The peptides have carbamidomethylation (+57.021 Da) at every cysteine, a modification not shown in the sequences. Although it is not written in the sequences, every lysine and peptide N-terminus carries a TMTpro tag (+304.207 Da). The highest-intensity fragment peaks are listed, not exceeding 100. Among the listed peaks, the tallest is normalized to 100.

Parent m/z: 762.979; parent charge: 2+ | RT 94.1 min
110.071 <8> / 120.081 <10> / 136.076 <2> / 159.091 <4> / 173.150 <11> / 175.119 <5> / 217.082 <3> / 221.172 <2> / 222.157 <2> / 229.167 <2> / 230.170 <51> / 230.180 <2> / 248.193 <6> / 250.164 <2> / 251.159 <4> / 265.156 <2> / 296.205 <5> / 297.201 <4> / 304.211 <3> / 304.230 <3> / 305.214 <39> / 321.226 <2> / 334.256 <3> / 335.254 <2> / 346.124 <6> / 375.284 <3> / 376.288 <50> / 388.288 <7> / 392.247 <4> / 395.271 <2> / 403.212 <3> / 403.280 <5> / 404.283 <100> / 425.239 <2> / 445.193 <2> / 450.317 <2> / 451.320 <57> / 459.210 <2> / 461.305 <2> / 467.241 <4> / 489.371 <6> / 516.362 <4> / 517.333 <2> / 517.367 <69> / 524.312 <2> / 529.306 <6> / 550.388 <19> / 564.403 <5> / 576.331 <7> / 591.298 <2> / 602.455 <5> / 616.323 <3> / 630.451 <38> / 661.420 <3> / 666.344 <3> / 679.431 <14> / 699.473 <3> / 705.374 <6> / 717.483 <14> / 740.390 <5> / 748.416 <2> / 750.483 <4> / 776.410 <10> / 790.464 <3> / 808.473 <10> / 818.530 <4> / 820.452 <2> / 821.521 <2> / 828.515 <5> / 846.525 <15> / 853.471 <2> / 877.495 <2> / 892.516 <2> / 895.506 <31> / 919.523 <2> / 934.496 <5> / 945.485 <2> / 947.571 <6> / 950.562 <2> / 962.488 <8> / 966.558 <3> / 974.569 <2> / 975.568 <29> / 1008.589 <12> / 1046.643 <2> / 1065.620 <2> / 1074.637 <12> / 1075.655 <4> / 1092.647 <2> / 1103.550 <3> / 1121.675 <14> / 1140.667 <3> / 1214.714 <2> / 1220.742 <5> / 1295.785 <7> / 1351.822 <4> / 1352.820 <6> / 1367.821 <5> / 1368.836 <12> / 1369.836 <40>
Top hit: VLISEEVK
Probability: 0.99
Other candidates: n/a
Modifications: only the fixed ones
Formula: C57[13C]14H123N11[15N]4O20
Monoisotopic mass: 1523.9420 Da
Explained intensity: 62%
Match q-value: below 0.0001
Protein match: Titin (TTN, Q8WZ42)
Precursor neutral mass: 1523.943 Da
Stretches of unproven order: none
Labelled peaks: 451.32 [y1], 550.39 [y2], 679.43 [y3], 808.47 [y4], 895.51 [y5], 1008.59 [y6], 1121.68 [y7], 404.28 [b1], 517.37 [b2], 630.45 [b3], 717.48 [b4], 846.53 [b5], 975.57 [b6], 1074.64 [b7], 661.42 [y3-H2O], 790.46 [y4-H2O], 877.50 [y5-H2O], 699.47 [b4-H2O], 828.52 [b5-H2O], 376.29 [a1], 489.37 [a2], 602.46 [a3], 818.53 [a5], 947.57 [a6], 1046.64 [a7], 217.08 [int(SE)], 346.12 [int(SEE)], 445.19 [int(SEEV)], 459.21 [int(ISEE)], 305.21 [tag ion]
Probable co-eluting peptide: VGDEAWIK (2+), giving 461.31 [b2], 564.40 [y2], 576.33 [b3], 705.37 [b4], 750.48 [y3], 776.41 [b5], 821.52 [y4], 950.56 [y5], 962.49 [b6]

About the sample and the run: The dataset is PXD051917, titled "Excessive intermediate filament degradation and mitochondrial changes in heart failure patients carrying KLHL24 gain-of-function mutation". Sample organism: Homo sapiens. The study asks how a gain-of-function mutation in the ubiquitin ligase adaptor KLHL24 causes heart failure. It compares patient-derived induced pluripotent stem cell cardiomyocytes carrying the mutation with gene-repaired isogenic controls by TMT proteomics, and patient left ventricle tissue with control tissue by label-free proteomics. Protease for the digest: trypsin. Acquisition: HCD on Orbitrap Exploris 480.